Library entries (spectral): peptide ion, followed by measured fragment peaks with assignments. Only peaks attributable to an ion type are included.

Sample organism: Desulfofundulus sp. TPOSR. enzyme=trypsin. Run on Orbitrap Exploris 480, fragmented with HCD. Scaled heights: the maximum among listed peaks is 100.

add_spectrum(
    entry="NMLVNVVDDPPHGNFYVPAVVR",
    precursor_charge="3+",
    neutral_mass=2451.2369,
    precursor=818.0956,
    moz=[110.072,120.082,136.077,175.120,218.098,246.092,359.177,541.347,629.842,726.895,784.414,891.458,998.006,1047.566,1097.544,1121.610],
    I=[17.1,14.9,14.9,14.2,19.1,29.3,38.2,21.7,11.9,100.0,13.1,20.5,26.0,20.1,25.8,14.5],
    label=["imm(H)","imm(F)","imm(Y)","y1","a2","b2","b3","y5","y11 2+","y13 2+","y14 2+","y16 2+","y18 2+","y9-NH3","b10","y10"]
)
Chance of being right: 90%

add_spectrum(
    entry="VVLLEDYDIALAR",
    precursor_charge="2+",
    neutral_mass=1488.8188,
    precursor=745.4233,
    moz=[102.056,136.076,157.134,171.150,175.120,185.130,199.145,199.181,215.140,227.177,243.133,246.156,312.229,430.278,543.362,658.389,821.463,936.480,1047.514,1065.528,1178.610,1179.618,1291.689],
    I=[11.2,14.0,16.8,75.7,25.3,11.5,100.0,30.0,20.2,15.3,9.7,11.2,52.0,14.1,29.2,20.3,29.2,67.1,10.4,90.5,58.9,66.6,52.6],
    label=["imm(E)","imm(Y)","int(IA-CO)","a2","y1","int(IA)","b2","int(LL-CO)","int(LE-CO)","int(LL)","int(LE)","y2","b3","y4","y5","y6","y7","y8","y9-H2O","y9","y10","y10 isotope","y11"]
)
Chance of being right: 99%